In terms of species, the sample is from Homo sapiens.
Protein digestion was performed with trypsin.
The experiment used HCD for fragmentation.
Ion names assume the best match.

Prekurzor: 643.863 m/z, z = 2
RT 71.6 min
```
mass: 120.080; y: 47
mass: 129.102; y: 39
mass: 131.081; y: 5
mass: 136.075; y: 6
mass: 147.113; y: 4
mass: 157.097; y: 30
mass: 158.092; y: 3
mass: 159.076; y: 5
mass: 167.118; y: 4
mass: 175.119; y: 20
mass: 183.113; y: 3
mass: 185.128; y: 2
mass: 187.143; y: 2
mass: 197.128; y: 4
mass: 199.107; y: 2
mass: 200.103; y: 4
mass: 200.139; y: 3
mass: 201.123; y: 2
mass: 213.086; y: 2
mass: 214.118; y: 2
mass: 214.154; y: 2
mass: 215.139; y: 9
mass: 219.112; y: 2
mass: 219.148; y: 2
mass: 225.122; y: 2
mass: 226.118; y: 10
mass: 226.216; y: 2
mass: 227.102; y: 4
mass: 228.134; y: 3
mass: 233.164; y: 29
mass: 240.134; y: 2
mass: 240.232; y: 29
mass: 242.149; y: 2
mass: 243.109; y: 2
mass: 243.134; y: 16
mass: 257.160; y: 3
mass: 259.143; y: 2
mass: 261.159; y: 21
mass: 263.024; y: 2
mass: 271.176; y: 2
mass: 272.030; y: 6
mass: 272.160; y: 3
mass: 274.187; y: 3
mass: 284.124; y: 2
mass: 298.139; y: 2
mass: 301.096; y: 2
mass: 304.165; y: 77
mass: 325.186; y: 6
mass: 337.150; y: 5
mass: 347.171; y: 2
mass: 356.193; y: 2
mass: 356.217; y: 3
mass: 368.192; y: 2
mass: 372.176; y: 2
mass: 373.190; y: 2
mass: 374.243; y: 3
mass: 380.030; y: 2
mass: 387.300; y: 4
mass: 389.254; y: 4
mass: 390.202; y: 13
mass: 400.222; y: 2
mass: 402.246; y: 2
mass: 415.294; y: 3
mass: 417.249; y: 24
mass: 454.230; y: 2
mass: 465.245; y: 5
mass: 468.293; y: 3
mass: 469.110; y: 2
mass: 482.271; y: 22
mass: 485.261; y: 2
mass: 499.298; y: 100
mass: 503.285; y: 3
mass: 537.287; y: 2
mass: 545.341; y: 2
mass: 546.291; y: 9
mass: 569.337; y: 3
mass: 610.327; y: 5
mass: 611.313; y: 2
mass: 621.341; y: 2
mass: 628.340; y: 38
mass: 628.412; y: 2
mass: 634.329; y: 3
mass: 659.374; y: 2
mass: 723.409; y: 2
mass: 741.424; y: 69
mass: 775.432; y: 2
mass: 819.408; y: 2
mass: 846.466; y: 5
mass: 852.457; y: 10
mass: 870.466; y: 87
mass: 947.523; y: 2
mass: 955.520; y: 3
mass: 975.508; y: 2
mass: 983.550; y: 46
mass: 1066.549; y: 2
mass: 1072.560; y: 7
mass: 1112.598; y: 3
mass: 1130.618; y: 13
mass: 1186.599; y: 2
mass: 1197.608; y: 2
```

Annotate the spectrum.
175.119  y1 +R
274.187  y2 +V
402.246  y3 +Q
499.298  y4 +P
628.340  y5 +E
741.424  y6 +L
870.466  y7 +E
983.550  y8 +L
1130.618  y9 +F
157.097  b1 +(carb)-L
304.165  b2 +F
417.249  b3 +L
546.291  b4 +E
659.374  b5 +L
1112.598  b9
158.092  y1-NH3
257.160  y2-NH3
482.271  y4-NH3
610.327  y5-H2O
611.313  y5-NH3
723.409  y6-H2O
852.457  y7-H2O
129.102  a1
389.254  a3
199.107  int(EP-CO)
200.139  int(QV-CO)
215.139  int(LE-CO)
225.122  int(LE-H2O)
226.118  int(PQ)
227.102  int(EP)
228.134  int(QV)
233.164  int(FL-CO)
243.134  int(LE)
261.159  int(FL)
325.186  int(PQV)
356.217  int(LEL)
372.176  int(ELE)
390.202  int(FLE)
454.230  int(EPQV)
485.261  int(LELE)
503.285  int(FLEL)
120.080  Imm-F

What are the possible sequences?
(carb)-LFLELEPQVR, probability 99%